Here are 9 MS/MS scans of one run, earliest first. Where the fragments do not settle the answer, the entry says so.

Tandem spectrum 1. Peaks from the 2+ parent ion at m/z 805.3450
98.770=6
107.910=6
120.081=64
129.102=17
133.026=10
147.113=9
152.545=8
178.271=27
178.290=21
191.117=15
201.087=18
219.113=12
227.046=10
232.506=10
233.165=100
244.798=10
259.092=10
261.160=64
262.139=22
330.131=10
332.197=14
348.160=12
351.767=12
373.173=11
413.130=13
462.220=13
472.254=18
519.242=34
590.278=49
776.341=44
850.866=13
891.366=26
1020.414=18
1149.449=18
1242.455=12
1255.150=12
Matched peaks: 147.113: y(1), 262.139: y(2), 462.220: y(4), 519.242: y(5), 776.341: y(8), 1149.449: y(11), 261.160: b(2), 332.197: b(3), 590.278: b(5), 891.366: b(8), 1020.414: b(9), 129.102: y(1)-H2O, 373.173: y(3)-H2O, 233.165: a(2), 191.117: internal-FA-CO, 201.087: internal-AE, 219.113: internal-FA, 259.092: internal-EE, 330.131: internal-AEE, 120.081: Imm-F
Interpretation: LFAEEEDGEAGAEDK (prob. 0.99)
Organism: Homo sapiens
Termini: one end was not made by the enzyme

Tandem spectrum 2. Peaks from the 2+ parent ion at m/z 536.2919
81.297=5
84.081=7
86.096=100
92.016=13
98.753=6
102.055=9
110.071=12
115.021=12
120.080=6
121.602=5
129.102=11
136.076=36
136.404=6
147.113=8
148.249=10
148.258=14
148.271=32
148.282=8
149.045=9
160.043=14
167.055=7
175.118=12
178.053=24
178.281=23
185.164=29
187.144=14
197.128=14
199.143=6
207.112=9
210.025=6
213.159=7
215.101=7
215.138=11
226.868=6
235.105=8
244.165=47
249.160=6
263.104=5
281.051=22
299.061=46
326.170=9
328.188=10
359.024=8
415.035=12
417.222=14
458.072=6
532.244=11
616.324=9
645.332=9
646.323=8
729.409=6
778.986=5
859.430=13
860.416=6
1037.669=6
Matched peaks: 175.118: y(1), 417.222: y(3), 532.244: y(4), 645.332: y(5), 859.430: y(7), 213.159: b(2), 185.164: a(2), 328.188: internal-VDL, 86.096: Imm-L/I
Interpretation: LVVDLDNQR (prob. 0.80)

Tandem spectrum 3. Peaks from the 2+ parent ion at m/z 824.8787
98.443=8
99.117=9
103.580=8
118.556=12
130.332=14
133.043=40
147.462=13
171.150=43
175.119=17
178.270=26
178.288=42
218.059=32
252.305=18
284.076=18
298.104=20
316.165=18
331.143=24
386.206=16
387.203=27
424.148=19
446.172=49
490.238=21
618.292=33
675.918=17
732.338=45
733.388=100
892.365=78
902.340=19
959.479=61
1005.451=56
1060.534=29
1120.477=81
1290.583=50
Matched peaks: 175.119: y(1), 490.238: y(5), 618.292: y(6), 732.338: y(7), 892.365: y(8), 1005.451: y(9), 1120.477: y(10), 1290.583: y(12), 171.150: a(2), 331.143: internal-C[Carbamidomethyl]GL, 446.172: internal-C[Carbamidomethyl]GLD, 133.043: Imm-C(cam)
Interpretation: VVC[Carbamidomethyl]GLDLC[Carbamidomethyl]NQGNSGR (prob. 0.99)
Organism: Homo sapiens
Termini: one end was not made by the enzyme

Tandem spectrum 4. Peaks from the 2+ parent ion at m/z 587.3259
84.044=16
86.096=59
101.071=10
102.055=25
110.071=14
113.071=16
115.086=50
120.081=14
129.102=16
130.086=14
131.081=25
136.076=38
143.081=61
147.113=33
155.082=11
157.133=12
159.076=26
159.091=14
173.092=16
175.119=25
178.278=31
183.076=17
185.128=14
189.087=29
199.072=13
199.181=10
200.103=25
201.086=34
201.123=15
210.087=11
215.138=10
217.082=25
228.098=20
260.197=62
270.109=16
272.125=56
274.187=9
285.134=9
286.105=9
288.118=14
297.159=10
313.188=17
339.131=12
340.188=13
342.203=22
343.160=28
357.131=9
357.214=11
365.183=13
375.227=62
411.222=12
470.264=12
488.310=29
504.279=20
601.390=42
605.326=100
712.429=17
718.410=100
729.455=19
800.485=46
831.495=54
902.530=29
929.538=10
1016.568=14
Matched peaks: 175.119: y(1), 274.187: y(2), 504.279: y(4), 605.326: y(5), 718.410: y(6), 831.495: y(7), 902.530: y(8), 143.081: b(2), 272.125: b(3), 343.160: b(4), 115.086: a(2), 84.044: Imm-E-H2O, 86.096: Imm-L/I, 102.055: Imm-E
Interpretation: AAEALLTETVR (prob. 0.99)
Organism: Homo sapiens
Termini: one end was not made by the enzyme

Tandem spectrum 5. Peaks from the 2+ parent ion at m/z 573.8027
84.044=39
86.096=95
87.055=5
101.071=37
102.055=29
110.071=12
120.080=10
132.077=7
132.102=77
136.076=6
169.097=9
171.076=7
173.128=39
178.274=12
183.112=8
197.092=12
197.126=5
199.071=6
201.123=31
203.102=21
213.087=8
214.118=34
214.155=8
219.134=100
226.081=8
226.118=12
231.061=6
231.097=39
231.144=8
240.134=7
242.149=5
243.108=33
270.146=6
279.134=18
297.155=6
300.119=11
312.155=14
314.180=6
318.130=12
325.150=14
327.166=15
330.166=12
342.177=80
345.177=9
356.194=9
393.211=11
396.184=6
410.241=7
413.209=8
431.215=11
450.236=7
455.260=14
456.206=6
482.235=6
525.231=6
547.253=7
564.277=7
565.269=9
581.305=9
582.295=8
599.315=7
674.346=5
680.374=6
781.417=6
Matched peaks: 132.102: y(1), 219.134: y(2), 214.118: b(2), 342.177: b(3), 455.260: b(4), 599.315: b(6), 201.123: y(2)-H2O, 330.166: y(3)-H2O, 431.215: y(4)-H2O, 197.092: b(2)-NH3, 325.150: b(3)-NH3, 581.305: b(6)-H2O, 680.374: b(7)-H2O, 781.417: b(8)-H2O, 314.180: a(3), 203.102: internal-TE-CO, 213.087: internal-TE-H2O, 214.155: internal-QI-CO, 231.097: internal-TE, 242.149: internal-QI, 243.108: internal-NQ, 300.119: internal-TES-H2O, 318.130: internal-TES, 345.177: internal-GSVT, 356.194: internal-NQI, 84.044: Imm-E-H2O, 86.096: Imm-L/I, 87.055: Imm-N, 101.071: Imm-Q, 102.055: Imm-E
Interpretation: VNQIGSVTESI (prob. 0.50); or VNQIGSVTESL (prob. 0.50)
I/L variants: identical fragment masses.

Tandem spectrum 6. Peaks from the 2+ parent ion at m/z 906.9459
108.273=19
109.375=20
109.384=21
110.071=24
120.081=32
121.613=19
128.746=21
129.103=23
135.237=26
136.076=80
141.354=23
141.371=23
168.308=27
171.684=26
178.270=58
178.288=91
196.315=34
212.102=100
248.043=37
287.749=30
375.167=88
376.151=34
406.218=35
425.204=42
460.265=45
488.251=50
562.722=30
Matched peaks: 425.204: y(3), 212.102: b(2), 375.167: b(3), 488.251: b(4), 129.103: y(1)-H2O, 376.151: internal-PDY, 136.076: Imm-Y
Interpretation: PNYIVPDYMPVVYDK (prob. 0.55)

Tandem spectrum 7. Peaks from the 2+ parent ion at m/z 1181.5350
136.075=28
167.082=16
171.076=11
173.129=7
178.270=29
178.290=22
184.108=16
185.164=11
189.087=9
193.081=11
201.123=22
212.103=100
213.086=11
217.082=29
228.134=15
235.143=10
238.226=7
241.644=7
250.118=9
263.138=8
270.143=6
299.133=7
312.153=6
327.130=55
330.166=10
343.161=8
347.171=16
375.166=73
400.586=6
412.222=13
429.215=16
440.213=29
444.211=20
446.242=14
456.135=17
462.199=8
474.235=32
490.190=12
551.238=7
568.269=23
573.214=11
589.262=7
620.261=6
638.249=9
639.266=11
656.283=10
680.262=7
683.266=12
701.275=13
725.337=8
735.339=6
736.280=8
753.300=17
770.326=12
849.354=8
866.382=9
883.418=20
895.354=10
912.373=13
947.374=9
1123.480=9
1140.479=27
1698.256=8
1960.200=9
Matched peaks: 193.081: y(2), 217.082: b(2), 330.166: b(3), 444.211: b(4), 656.283: b(6), 770.326: b(7), 883.418: b(8), 312.153: b(3)-H2O, 639.266: b(6)-NH3, 753.300: b(7)-NH3, 866.382: b(8)-NH3, 189.087: a(2), 136.075: Imm-Y
Interpretation: TDLNPDNLQGGDDLDPNYVLSS (prob. 0.90)
Organism: Homo sapiens
Termini: one end was not made by the enzyme

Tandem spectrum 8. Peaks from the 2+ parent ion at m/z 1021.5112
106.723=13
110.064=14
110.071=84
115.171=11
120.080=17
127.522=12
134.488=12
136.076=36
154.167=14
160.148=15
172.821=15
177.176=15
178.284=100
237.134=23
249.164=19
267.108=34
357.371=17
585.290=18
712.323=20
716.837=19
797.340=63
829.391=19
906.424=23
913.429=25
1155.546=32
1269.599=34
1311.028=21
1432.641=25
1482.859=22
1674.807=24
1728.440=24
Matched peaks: 913.429: b(7), 1155.546: b(9), 1269.599: b(10), 1432.641: b(11), 716.837: b(11)^2, 1674.807: b(13), 906.424: b(14)^2, 829.391: b(13)-NH3^2, 110.071: Imm-H, 136.076: Imm-Y
Interpretation: RLQEQEELENYIEHVL (prob. 0.90)
Organism: Homo sapiens
Termini: one end was not made by the enzyme

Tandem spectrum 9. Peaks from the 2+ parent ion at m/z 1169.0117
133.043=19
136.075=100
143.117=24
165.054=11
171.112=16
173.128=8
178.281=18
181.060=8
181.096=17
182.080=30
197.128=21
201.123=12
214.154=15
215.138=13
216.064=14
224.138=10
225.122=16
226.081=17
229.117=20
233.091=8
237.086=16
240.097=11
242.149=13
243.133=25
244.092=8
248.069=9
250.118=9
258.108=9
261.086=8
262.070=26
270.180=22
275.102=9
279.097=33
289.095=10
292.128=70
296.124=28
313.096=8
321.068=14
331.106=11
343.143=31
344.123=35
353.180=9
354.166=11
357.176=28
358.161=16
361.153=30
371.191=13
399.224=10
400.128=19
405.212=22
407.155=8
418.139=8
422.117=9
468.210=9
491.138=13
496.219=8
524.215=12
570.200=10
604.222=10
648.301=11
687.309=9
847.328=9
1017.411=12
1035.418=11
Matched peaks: 182.080: y(1), 296.124: y(2), 171.112: b(2), 270.180: b(3), 399.224: b(4), 687.309: b(6), 1035.418: b(9), 279.097: y(2)-NH3, 407.155: y(3)-H2O, 648.301: y(5)-H2O, 1017.411: b(9)-H2O, 143.117: a(2), 343.143: internal-SIC[Carbamidomethyl]-H2O, 353.180: internal-QLE-H2O, 357.176: internal-VEQ, 361.153: internal-SIC[Carbamidomethyl], 371.191: internal-QLE, 400.128: internal-EQC[Carbamidomethyl]-H2O, 405.212: internal-LYQ, 418.139: internal-EQC[Carbamidomethyl], 422.117: internal-C[Carbamidomethyl]C[Carbamidomethyl]T, 524.215: internal-C[Carbamidomethyl]SLY, 133.043: Imm-C(cam), 136.075: Imm-Y
Interpretation: GIVEQC[Carbamidomethyl]C[Carbamidomethyl]TSIC[Carbamidomethyl]SLYQLENY (prob. 0.90)
Organism: Homo sapiens
Termini: one end was not made by the enzyme

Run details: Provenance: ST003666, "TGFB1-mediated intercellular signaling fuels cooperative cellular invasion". The origin of the sample is Homo sapiens. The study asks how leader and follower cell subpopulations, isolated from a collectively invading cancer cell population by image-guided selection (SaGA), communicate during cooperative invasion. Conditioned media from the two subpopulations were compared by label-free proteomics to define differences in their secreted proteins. Conditioned media from leader and follower cultures; label-free LC-MS/MS proteomics on Orbitrap Fusion Lumos, searched against human UniProtKB/Swiss-Prot. The sample: material: conditioned medium; strain: leader subpopulation. Proteins were cut into peptides with trypsin. Mass spectrometer: Thermo Orbitrap Fusion Lumos Tribrid. Fragmentation method: HCD.